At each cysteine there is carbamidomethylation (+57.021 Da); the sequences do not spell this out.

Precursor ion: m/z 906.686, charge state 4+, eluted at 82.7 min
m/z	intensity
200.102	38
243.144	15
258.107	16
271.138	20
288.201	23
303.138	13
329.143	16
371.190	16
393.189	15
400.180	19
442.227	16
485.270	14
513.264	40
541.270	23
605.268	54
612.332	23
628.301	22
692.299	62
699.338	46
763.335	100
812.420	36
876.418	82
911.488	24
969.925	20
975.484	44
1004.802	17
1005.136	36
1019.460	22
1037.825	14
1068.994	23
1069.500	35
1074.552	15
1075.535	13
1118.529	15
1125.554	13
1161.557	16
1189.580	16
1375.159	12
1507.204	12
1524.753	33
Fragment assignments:
393.19 → y3 +AM[Oxidation]R
605.27 → y5 +PD
303.14 → y5²⁺
692.30 → y6 +S
763.34 → y7 +A
876.42 → y8 +I
975.48 → y9 +V
1074.55 → y10 +V
1189.58 → y11 +D
1004.80 → y27³⁺
1037.83 → y28³⁺ +V
1118.53 → y30³⁺ +EL
200.10 → b3 +AAG
271.14 → b4 +A
400.18 → b5 +E
513.26 → b6 +L
612.33 → b7 +V
541.27 → y5-CH4SO
628.30 → y6-CH4SO
699.34 → y7-CH4SO
812.42 → y8-CH4SO
911.49 → y9-CH4SO
243.14 → a4
485.27 → a6
258.11 → GAE internal
329.14 → AGAE internal
371.19 → GAEL internal
1005.14 → y27³⁺ M+1
Potential peptides:
- AAGAELVGMEDLADQIKKGEM[Oxidation]NFDVVIASPDAM[Oxidation]R 50%
- AAGAELVGM[Oxidation]EDLADQIKKGEMNFDVVIASPDAM[Oxidation]R 40%
Localization is not certain.
Precursor neutral mass: 3622.715 Da

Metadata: Enzyme: trypsin. MS instrument: Orbitrap Fusion Lumos | fragmentation: HCD.